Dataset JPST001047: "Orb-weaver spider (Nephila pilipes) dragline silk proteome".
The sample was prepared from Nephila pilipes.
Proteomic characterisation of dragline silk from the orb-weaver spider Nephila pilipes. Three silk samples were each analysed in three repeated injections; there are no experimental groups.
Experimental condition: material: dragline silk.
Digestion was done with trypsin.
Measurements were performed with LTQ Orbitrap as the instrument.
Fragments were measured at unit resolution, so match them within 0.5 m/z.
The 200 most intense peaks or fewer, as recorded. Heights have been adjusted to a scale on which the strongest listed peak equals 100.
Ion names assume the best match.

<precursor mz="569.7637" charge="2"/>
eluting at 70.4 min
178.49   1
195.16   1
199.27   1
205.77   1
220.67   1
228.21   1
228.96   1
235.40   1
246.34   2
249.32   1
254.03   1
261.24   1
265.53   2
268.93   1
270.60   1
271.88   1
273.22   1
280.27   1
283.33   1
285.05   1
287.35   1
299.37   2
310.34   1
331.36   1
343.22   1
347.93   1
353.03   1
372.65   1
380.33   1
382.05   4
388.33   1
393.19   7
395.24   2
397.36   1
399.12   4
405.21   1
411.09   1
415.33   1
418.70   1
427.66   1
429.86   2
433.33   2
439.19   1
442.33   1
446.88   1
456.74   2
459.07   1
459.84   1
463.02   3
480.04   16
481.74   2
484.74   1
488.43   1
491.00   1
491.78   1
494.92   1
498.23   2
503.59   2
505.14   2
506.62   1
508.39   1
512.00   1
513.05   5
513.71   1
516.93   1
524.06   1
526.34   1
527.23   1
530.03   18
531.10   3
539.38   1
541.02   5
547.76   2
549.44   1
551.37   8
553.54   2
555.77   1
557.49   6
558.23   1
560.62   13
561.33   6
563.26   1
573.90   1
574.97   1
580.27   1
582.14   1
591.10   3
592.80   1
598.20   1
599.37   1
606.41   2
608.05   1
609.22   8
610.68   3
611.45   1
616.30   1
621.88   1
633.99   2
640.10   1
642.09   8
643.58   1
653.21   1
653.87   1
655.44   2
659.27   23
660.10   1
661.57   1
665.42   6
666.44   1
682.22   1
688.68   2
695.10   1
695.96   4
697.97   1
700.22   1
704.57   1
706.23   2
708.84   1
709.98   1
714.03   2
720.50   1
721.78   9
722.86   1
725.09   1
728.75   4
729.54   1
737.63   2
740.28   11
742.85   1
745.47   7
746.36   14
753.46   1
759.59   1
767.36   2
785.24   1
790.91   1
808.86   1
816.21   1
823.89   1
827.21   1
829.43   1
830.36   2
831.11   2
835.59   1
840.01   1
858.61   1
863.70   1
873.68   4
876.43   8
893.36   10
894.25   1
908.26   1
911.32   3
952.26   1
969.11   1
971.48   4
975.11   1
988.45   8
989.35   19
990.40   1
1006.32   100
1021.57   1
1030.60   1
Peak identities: 382.05 [b5-NH3], 393.19 [y3], 399.12 [b5], 480.04 [y4], 560.62 [p-H2O^2], 609.22 [y5], 659.27 [b7], 660.10 [b7+i], 740.28 [y6], 746.36 [b8], 876.43 [b9-NH3], 893.36 [b9], 894.25 [b9+i], 911.32 [y8], 988.45 [b10-H2O], 989.35 [b10-NH3], 990.40 [b10-NH3+i], 1006.32 [b10]
Sequence: GGLGNMESFIN
Certainty: 0.99
Calculated mass: 1137.5125 Da; Precursor error: +0.3 ppm; Matched intensity: 53%; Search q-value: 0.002; Measured neutral mass: 1137.513 Da; Termini: one end was not made by the enzyme